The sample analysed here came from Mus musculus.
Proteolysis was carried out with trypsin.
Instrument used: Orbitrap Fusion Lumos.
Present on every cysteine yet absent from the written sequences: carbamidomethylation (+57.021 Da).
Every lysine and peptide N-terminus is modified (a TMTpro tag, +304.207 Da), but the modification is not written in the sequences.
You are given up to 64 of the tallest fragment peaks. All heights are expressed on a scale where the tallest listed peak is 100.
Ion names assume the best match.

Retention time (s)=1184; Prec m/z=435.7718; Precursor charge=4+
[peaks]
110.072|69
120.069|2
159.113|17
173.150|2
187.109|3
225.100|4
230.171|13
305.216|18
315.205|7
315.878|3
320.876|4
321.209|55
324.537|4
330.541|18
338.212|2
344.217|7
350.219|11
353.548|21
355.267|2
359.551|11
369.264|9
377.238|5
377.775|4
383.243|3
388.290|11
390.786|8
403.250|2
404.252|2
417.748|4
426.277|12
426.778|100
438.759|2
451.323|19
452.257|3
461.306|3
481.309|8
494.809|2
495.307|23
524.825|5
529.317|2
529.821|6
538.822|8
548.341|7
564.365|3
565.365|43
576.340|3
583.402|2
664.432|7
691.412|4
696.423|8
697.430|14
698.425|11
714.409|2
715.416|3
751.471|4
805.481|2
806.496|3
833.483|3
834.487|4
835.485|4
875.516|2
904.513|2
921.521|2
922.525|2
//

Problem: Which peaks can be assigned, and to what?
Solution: y1 at 451.32; y2 at 565.37; y3 at 664.43; y4 at 751.47; b1++ at 369.26; b2++ at 426.78; b3++ at 495.31; b3+++ at 330.54; b4++ at 538.82; b4+++ at 359.55; y2-NH3 at 548.34; b4-H2O++ at 529.82; SV-CO internal at 159.11; SV internal at 187.11; HS internal at 225.10; imm. H at 110.07; tag ion at 305.22

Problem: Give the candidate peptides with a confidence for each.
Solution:
* KDHSVNK - confident, 99%